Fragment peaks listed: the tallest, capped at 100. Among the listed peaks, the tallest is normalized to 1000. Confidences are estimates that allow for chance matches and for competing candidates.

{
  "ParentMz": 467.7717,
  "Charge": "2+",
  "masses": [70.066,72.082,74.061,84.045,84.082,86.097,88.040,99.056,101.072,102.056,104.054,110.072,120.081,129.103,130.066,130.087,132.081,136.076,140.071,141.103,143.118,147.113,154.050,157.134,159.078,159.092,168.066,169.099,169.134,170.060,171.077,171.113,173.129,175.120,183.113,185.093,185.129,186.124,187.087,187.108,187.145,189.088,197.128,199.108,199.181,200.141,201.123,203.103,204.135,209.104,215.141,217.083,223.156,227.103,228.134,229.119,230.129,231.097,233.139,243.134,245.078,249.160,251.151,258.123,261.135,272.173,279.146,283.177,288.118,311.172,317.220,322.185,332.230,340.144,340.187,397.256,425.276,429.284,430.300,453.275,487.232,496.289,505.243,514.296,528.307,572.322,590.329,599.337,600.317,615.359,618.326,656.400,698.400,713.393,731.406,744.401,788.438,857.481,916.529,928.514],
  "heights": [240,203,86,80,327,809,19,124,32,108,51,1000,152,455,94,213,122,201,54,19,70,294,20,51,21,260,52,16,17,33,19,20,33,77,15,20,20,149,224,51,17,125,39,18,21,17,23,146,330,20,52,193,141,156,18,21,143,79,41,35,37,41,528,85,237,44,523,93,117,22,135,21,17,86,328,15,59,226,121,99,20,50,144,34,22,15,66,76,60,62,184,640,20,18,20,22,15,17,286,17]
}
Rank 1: [Formyl]-LHPELLGK - strong, 90%
Mods: formylation on the N-terminus
Theoretical neutral mass: 933.5284 Da
Error: +0.5 ppm
Intensity explained: 62%
Source protein: Fructose-bisphosphate aldolase (SMACR_08213, A0A8S8ZDL3)
Location: 239-246
Organism: Sordaria macrospora
Precursor neutral mass: 933.529 Da
Order not fixed by the main ion series: L1-H2, P3-E4
Assigned peaks: 70.066 (imm. P) | 84.045 (imm. E-H2O) | 84.082 (imm. K-NH3) | 86.097 (imm. L/I) | 102.056 (imm. E) | 110.072 (imm. H) | 129.103 (y1-H2O) | 130.087 (y1-NH3) | 143.118 (int. LG-CO) | 147.113 (y1) | 171.113 (int. LG) | 186.124 (y2-H2O) | 187.108 (y2-NH3) | 199.108 (int. PE-CO) | 204.135 (y2) | 215.141 (int. EL-CO) | 227.103 (int. PE) | 243.134 (int. EL) | 251.151 (a2) | 261.135 (b2-H2O) | 279.146 (b2) | 317.220 (y3) | 340.187 (int. PEL) | 430.300 (y4) | 453.275 (int. PELL) | 487.232 (b4-H2O) | 505.243 (b4) | 590.329 (a5) | 600.317 (b5-H2O) | 618.326 (b5) | 656.400 (y6) | 713.393 (b6-H2O) | 731.406 (b6) | 788.438 (b7)

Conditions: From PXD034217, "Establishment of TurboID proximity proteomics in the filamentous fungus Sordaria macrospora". The sample originates from Sordaria macrospora. The study establishes TurboID-based proximity labeling (BioID) in the filamentous fungus Sordaria macrospora, using the STRIPAK complex interactor SCI1 as bait. Four biological replicates of a deletion strain complemented with SCI1-TurboID and four of a control strain expressing free TurboID were biotin-boosted, and biotinylated proteins were affinity-enriched and quantified label-free. Sample conditions: material: mycelium; medium: Sordaria Westergaard's medium with 50 nM biotin and 40 mg/L arginine; time: 4 days growth; treatment: biotin boost 10 µM, 30 min; extract: biotin affinity purification (Strep-Tactin). Proteolysis was carried out with trypsin. Measured on Q Exactive HF. Processing: isotope clusters collapsed and converted to charge 1; other peaks left as measured.